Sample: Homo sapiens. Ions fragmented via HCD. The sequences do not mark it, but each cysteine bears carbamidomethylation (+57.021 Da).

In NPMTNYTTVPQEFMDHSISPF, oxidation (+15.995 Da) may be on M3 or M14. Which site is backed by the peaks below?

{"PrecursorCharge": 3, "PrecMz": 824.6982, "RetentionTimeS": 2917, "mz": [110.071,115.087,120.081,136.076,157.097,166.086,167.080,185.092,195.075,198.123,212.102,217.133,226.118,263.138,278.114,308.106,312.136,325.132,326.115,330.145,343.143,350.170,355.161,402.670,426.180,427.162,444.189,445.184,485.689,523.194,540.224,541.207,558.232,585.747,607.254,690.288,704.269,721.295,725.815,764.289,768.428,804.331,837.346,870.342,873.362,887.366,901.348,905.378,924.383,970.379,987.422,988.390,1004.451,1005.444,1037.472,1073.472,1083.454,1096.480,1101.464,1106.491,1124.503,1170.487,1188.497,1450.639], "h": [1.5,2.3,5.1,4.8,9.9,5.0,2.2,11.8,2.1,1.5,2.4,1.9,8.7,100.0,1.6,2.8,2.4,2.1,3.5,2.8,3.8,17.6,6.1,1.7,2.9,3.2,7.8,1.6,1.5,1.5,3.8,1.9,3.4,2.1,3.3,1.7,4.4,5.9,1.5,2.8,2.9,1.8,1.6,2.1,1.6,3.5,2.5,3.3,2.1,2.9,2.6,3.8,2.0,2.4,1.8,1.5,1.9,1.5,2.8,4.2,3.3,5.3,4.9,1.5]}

Checked against b3 at 343.143, b4 at 444.189 and b6 at 721.295: M14 fits, no fit for M3. Site assignment: M14 (NPMTNYTTVPQEFM[Oxidation]DHSISPF).

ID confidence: 99%
Peaks accounted for: 110.071 [immonium H] | 120.081 [immonium F] | 136.076 [immonium Y] | 157.097 [SP-28 internal] | 166.086 [y1] | 167.080 [SP-18 internal] | 185.092 [SP internal] | 195.075 [b2-17] | 198.123 [PQ-28 internal] | 212.102 [b2] | 226.118 [PQ internal] | 263.138 [y2] | 278.114 [NY internal] | 312.136 [PMT-18 internal] | 325.132 [b3-18] | 326.115 [b3-17] | 330.145 [PMT internal] | 343.143 [b3] | 350.170 [y3] | 355.161 [PQE internal] | 426.180 [b4-18] | 427.162 [b4-17] | 444.189 [b4] | 540.224 [b5-18] | 541.207 [b5-17] | 558.232 [b5] | 607.254 [PMTNY internal] | 704.269 [b6-17] | 721.295 [b6] | 725.815 [y12(2+)] | 764.289 [PQEFM[Oxidation]D internal] | 804.331 [b7-18] | 905.378 [b8-18] | 1004.451 [b9-18] | 1096.480 [y9] | 1450.639 [y12]